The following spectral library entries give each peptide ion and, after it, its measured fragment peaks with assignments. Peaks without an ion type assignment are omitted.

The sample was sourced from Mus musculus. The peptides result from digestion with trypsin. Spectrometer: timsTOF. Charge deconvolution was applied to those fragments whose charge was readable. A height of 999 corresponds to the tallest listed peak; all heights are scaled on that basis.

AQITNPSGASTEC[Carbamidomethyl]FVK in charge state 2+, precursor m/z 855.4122
120.081   105 Imm-F
129.102   220 y1-H2O+
130.086   61 y1-NH3+
133.043   42 Imm-C(cam)
147.113   115 y1+
183.077   148 b2-NH3+
185.092   37 int(PS)
187.144   66 int(IT-CO)
197.129   147 int(IT-H2O)
200.103   741 b2+
215.139   153 int(IT)
216.097   51 int(TN)
242.150   45 int(QI)
313.187   137 b3+
329.183   48 int(ITN)
396.229   70 b4-H2O+
510.266   45 b5-H2O+
553.282   78 y4+
870.399   115 y7+
941.455   67 y8+
998.464   99 y9+
1085.492   73 y10+
1164.532   53 y11-H2O+
1182.546   999 y11+
1296.595   218 y12+
1397.644   205 y13+
Confidence: confident, 99%